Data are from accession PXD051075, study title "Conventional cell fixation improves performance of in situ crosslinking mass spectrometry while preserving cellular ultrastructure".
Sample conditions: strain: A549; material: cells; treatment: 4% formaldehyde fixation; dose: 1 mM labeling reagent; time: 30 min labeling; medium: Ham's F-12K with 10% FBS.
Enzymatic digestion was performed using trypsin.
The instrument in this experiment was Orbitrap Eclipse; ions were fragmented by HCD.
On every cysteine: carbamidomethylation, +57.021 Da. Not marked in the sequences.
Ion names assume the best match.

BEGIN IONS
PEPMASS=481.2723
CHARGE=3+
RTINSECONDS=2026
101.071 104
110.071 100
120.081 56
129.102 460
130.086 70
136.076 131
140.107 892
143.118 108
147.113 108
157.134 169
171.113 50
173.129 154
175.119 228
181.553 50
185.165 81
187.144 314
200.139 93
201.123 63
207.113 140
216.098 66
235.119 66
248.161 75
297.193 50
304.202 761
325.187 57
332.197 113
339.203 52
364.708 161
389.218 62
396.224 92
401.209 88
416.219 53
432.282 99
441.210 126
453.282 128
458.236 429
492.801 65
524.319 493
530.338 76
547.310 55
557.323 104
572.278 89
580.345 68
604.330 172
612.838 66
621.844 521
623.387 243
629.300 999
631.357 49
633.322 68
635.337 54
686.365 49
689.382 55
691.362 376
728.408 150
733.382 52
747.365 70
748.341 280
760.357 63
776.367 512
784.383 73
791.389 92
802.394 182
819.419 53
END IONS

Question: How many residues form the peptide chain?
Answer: Residue count: 14.

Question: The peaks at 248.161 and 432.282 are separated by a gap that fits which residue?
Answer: The separation is 184.121, consistent with lysine (K) with propionylation at residue mass 184.121.

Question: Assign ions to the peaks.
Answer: Q immonium at 101.071, y1-H2O at 129.102, y1-NH3 at 130.086, y1 at 147.113, y2 at 248.161, y7-H2O^2 at 401.209, y3 at 432.282, b5 at 453.282, b6 at 524.319, y4 at 547.310, y5 at 604.330, b7 at 623.387, y6 at 691.362, y7-NH3 at 802.394, y7 at 819.419

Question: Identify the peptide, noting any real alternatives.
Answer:
1. KGPGLAVQSGDK[Propionyl]TK, probability 90%